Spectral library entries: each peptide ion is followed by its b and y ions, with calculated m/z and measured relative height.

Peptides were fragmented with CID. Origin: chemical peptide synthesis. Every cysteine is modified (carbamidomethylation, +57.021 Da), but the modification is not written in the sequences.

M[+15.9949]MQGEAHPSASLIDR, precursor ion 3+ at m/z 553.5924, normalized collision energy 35
(175.119 m/z, 30) (y1)
(279.083 m/z, 149) (b2)
(401.155 m/z, 89) (b7²⁺)
(403.230 m/z, 75) (y3)
(407.142 m/z, 224) (b3)
(429.738 m/z, 462) (y8²⁺)
(464.163 m/z, 45) (b4)
(493.197 m/z, 15) (b9²⁺)
(498.267 m/z, 134) (y9²⁺)
(516.314 m/z, 60) (y4)
(528.716 m/z, 60) (b10²⁺)
(533.786 m/z, 447) (y10²⁺)
(593.206 m/z, 89) (b5)
(598.307 m/z, 60) (y11²⁺)
(603.346 m/z, 45) (y5)
(626.818 m/z, 999) (y12²⁺)
(628.774 m/z, 30) (b12²⁺)
(664.243 m/z, 30) (b6)
(674.383 m/z, 75) (y6)
(690.847 m/z, 641) (y13²⁺)
(742.829 m/z, 45) (b14²⁺)
(756.367 m/z, 268) (y14²⁺)
(761.415 m/z, 164) (y7)
(801.302 m/z, 134) (b7)
(858.468 m/z, 313) (y8)

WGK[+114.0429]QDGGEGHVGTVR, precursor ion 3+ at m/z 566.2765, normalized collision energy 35
(175.119 m/z, 40) (y1)
(188.121 m/z, 10) (y3²⁺)
(243.627 m/z, 30) (b3²⁺)
(244.108 m/z, 50) (b2)
(274.187 m/z, 20) (y2)
(334.696 m/z, 110) (y6²⁺)
(363.206 m/z, 220) (y7²⁺)
(375.235 m/z, 50) (y3)
(393.680 m/z, 20) (b6²⁺)
(427.728 m/z, 40) (y8²⁺)
(432.257 m/z, 480) (y4)
(456.238 m/z, 100) (y9²⁺)
(484.749 m/z, 999) (y10²⁺)
(486.246 m/z, 460) (b3)
(515.223 m/z, 70) (b9²⁺)
(531.325 m/z, 410) (y5)
(542.263 m/z, 729) (y11²⁺)
(583.752 m/z, 140) (b10²⁺)
(606.292 m/z, 440) (y12²⁺)
(614.305 m/z, 40) (b4)
(633.286 m/z, 210) (b11²⁺)
(661.797 m/z, 40) (b12²⁺)
(668.384 m/z, 90) (y6)
(712.321 m/z, 70) (b13²⁺)
(725.405 m/z, 150) (y7)
(727.361 m/z, 350) (y13²⁺)
(729.331 m/z, 160) (b5)
(755.871 m/z, 230) (y14²⁺)
(761.855 m/z, 250) (b14²⁺)
(786.353 m/z, 10) (b6)
(843.374 m/z, 20) (b7)
(854.448 m/z, 10) (y8)
(968.491 m/z, 40) (y10)
(972.417 m/z, 40) (b8)
(1029.438 m/z, 20) (b9)
(1083.518 m/z, 10) (y11)

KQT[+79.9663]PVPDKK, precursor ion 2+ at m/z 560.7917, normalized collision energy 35
(244.147 m/z, 40) (y4²⁺)
(257.161 m/z, 240) (b2)
(275.208 m/z, 599) (y2)
(293.682 m/z, 20) (y5²⁺)
(317.652 m/z, 10) (b5²⁺)
(342.208 m/z, 50) (y6²⁺)
(390.235 m/z, 60) (y3)
(423.691 m/z, 30) (b7²⁺)
(432.715 m/z, 70) (y7²⁺)
(438.175 m/z, 310) (b3)
(487.287 m/z, 440) (y4)
(496.744 m/z, 200) (y8²⁺)
(535.228 m/z, 50) (b4)
(586.356 m/z, 40) (y5)
(634.296 m/z, 240) (b5)
(683.409 m/z, 719) (y6)
(731.349 m/z, 40) (b6)
(846.376 m/z, 999) (b7)
(864.423 m/z, 50) (y7)
(974.471 m/z, 200) (b8)
(992.481 m/z, 60) (y8)

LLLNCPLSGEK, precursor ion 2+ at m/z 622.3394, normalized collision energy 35
(227.175 m/z, 300) (b2)
(333.177 m/z, 90) (y3)
(340.259 m/z, 100) (b3)
(395.692 m/z, 20) (y7²⁺)
(420.209 m/z, 180) (y4)
(452.713 m/z, 50) (y8²⁺)
(454.302 m/z, 150) (b4)
(509.255 m/z, 999) (y9²⁺)
(533.293 m/z, 20) (y5)
(565.797 m/z, 170) (y10²⁺)
(614.333 m/z, 100) (b5)
(630.346 m/z, 420) (y6)
(790.376 m/z, 539) (y7)
(824.470 m/z, 50) (b7)
(904.419 m/z, 849) (y8)
(911.502 m/z, 40) (b8)
(968.523 m/z, 10) (b9)
(1017.503 m/z, 859) (y9)
(1097.566 m/z, 60) (b10)
(1130.587 m/z, 20) (y10)

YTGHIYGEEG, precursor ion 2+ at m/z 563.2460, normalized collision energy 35
(205.082 m/z, 50) (y2)
(265.118 m/z, 30) (b2)
(391.146 m/z, 70) (y4)
(431.190 m/z, 20) (y8²⁺)
(459.199 m/z, 40) (b4)
(461.209 m/z, 90) (b8²⁺)
(481.714 m/z, 20) (y9²⁺)
(525.730 m/z, 999) (b9²⁺)
(554.209 m/z, 310) (y5)
(572.283 m/z, 90) (b5)
(667.293 m/z, 20) (y6)
(735.346 m/z, 200) (b6)
(792.367 m/z, 50) (b7)
(861.374 m/z, 80) (y8)
(921.410 m/z, 400) (b8)
(962.421 m/z, 20) (y9)

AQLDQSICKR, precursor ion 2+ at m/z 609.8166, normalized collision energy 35
(175.119 m/z, 90) (y1)
(200.103 m/z, 340) (b2)
(303.214 m/z, 160) (y2)
(313.187 m/z, 170) (b3)
(332.184 m/z, 20) (y5²⁺)
(396.213 m/z, 150) (y6²⁺)
(428.214 m/z, 230) (b4)
(453.727 m/z, 180) (y7²⁺)
(463.245 m/z, 450) (y3)
(510.269 m/z, 999) (y8²⁺)
(522.761 m/z, 30) (b9²⁺)
(556.273 m/z, 130) (b5)
(574.298 m/z, 200) (y9²⁺)
(576.329 m/z, 270) (y4)
(643.305 m/z, 70) (b6)
(663.361 m/z, 500) (y5)
(756.389 m/z, 50) (b7)
(791.419 m/z, 869) (y6)
(906.446 m/z, 609) (y7)
(916.419 m/z, 40) (b8)
(1019.530 m/z, 619) (y8)
(1044.514 m/z, 70) (b9)

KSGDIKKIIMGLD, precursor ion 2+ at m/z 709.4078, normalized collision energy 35
(247.129 m/z, 20) (y2)
(388.183 m/z, 50) (b4)
(435.191 m/z, 40) (y4)
(492.316 m/z, 20) (b9²⁺)
(501.267 m/z, 30) (b5)
(515.820 m/z, 20) (y9²⁺)
(548.275 m/z, 40) (y5)
(557.836 m/z, 130) (b10²⁺)
(586.347 m/z, 120) (b11²⁺)
(601.844 m/z, 20) (y11²⁺)
(629.362 m/z, 150) (b6)
(642.889 m/z, 999) (b12²⁺)
(645.360 m/z, 170) (y12²⁺)
(661.359 m/z, 10) (y6)
(757.457 m/z, 30) (b7)
(789.454 m/z, 50) (y7)
(870.541 m/z, 50) (b8)
(917.549 m/z, 40) (y8)
(983.625 m/z, 90) (b9)
(1030.633 m/z, 70) (y9)
(1114.665 m/z, 20) (b10)
(1202.681 m/z, 20) (y11)
(1289.713 m/z, 80) (y12)